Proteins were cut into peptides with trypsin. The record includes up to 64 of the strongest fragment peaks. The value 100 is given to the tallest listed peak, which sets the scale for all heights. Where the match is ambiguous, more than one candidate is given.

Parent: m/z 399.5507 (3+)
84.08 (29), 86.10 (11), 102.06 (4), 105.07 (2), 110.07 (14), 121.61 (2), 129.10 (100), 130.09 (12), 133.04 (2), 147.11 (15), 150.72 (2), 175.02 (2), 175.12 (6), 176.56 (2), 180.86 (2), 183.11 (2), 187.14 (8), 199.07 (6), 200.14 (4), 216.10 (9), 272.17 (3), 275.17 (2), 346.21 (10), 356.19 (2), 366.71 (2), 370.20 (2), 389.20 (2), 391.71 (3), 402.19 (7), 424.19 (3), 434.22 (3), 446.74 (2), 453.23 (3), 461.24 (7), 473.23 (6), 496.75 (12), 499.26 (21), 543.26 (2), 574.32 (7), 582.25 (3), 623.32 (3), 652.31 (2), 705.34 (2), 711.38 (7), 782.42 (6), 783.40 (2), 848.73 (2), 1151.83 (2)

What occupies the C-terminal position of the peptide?
Lysine, i.e. K.

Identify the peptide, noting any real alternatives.
AKSQAHIDAGAK
ID confidence: 0.99

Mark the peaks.
| m/z | ion |
|---|---|
| 147.11 | y1 |
| 275.17 | y3 |
| 346.21 | y4 |
| 461.24 | y5 |
| 574.32 | y6 |
| 711.38 | y7 |
| 356.19 | y7++ |
| 782.42 | y8 |
| 391.71 | y8++ |
| 499.26 | y10++ |
| 200.14 | b2 |
| 623.32 | b6 |
| 129.10 | y1-H2O |
| 130.09 | y1-NH3 |
| 446.74 | y9-H2O++ |
| 183.11 | b2-NH3 |
| 453.23 | b9-NH3++ |
| 424.19 | int(SQAH) |
| 84.08 | K-NH3 immonium |
| 86.10 | L/I immonium |
| 110.07 | H immonium |

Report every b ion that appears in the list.
b2 and b6.

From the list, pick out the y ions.
y1, y3, y4, y5, y6, y7, y8 and y10.